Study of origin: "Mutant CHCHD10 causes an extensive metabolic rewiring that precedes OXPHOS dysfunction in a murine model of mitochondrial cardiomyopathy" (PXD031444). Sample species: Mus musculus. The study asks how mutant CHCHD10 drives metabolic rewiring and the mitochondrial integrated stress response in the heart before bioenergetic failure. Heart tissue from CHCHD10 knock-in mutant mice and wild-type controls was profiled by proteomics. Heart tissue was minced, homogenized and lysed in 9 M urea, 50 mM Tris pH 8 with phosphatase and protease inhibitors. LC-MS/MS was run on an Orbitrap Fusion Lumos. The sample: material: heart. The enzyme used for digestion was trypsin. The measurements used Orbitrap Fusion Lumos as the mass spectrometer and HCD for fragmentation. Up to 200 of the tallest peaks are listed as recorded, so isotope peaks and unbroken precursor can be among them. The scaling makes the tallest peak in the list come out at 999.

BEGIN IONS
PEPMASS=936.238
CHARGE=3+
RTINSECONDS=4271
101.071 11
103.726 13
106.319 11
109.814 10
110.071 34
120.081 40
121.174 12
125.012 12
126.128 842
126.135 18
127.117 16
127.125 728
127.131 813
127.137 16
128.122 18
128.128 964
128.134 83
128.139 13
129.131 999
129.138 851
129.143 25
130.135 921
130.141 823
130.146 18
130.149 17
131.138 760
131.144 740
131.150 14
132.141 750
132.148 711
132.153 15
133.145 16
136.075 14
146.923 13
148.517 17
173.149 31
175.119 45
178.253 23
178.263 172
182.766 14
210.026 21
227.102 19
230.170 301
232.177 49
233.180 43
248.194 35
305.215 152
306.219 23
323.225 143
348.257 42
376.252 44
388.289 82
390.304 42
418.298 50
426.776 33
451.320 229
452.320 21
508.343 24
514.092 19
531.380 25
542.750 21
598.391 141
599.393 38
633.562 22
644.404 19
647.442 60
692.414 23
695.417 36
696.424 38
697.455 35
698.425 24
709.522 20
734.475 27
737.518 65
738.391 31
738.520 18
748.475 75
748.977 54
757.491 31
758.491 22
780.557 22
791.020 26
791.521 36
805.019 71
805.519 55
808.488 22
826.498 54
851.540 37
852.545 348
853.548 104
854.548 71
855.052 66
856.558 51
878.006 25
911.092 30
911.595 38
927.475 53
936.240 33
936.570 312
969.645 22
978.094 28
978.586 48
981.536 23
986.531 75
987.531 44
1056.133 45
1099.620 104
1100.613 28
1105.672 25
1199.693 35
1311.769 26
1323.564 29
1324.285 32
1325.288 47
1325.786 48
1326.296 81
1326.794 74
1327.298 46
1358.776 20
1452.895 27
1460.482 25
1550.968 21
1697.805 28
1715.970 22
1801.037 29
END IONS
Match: [+304.2071]-K[+304.2071]DPNK[+304.2071]LVLC[+57.0215]EVFK[+304.2071], probability 99%
Calculated mass: 2805.6933 Da
Backbone bonds with an ion: 10 of 12
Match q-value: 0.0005
Organism: Mus musculus
Labelled peaks:
451.320	y1
598.391	y2
697.455	y3
826.498	y4
986.531	y5
1099.620	y6
1311.769	y8
978.094	y11²⁺
737.518	b1
852.545	b2
426.776	b2²⁺
748.475	b5²⁺
805.019	b6²⁺
911.092	b8²⁺
808.488	y4-H2O
709.522	a1
936.240	prec³⁺
644.404	int PNK[+304.2071]
757.491	int PNK[+304.2071]L
856.558	int PNK[+304.2071]LV
969.645	int PNK[+304.2071]LVL
120.081	Imm-F
305.215	cleaved tag
126.128	tag reporter
126.135	tag reporter
127.125	tag reporter
127.131	tag reporter
127.137	tag reporter
128.122	tag reporter
128.128	tag reporter
128.134	tag reporter
128.139	tag reporter
129.131	tag reporter
129.138	tag reporter
129.143	tag reporter
130.135	tag reporter
130.141	tag reporter
130.146	tag reporter
131.138	tag reporter
131.144	tag reporter
131.150	tag reporter
132.141	tag reporter
132.148	tag reporter
132.153	tag reporter
133.145	tag reporter
306.219	cleaved tag isotope
452.320	y1 isotope
599.393	y2 isotope
738.520	b1 isotope
748.977	b5²⁺ isotope
758.491	int PNK[+304.2071]L isotope
805.519	b6²⁺ isotope
853.548	b2 isotope
854.548	b2 2nd isotope
911.595	b8²⁺ isotope
987.531	y5 isotope